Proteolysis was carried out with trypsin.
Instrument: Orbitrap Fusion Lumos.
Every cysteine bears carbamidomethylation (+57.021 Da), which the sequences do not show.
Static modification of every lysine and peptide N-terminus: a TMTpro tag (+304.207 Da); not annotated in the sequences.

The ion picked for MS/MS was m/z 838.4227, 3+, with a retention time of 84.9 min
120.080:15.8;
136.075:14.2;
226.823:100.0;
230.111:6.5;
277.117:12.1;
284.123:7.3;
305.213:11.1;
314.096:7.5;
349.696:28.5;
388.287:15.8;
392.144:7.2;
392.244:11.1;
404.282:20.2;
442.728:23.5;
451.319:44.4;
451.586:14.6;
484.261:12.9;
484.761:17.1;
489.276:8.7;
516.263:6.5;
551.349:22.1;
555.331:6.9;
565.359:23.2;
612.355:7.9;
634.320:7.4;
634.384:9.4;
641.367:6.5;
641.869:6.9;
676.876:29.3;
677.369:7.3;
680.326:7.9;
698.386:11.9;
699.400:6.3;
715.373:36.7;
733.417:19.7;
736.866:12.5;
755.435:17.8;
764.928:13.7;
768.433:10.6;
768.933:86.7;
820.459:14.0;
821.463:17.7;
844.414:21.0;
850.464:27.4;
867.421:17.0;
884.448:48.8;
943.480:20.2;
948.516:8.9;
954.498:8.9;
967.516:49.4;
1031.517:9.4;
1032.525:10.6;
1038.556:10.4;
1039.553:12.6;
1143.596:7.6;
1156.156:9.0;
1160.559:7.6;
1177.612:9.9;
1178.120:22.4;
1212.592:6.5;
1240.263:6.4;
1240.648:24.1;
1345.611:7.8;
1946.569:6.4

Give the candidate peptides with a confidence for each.
VFM(+15.99)ADFEDSLAPDW(+3.99)NK, probability 90%

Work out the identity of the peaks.
120.080: immonium F
284.123: int(APD)
305.213: intact tag
392.144: int(DFE)
404.282: b1
451.319: y1
484.261: y5++
551.349: b2
565.359: y2
634.384: b3-CH4SO
698.386: b3
755.435: y3
884.448: b5
967.516: y5
1031.517: b6
1032.525: b6 isotope
1038.556: y6
1039.553: y6 isotope
1160.559: b7

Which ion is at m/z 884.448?
At m/z 884.448 the ion is b5, which denotes the first 5 residues (VFMAD), charge 1+.

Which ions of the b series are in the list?
b1, b2, b3, b5, b6 and b7.

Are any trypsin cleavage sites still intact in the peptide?
None were missed.

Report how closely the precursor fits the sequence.
With a calculated m/z of 838.4220, the error comes to +0.9 ppm.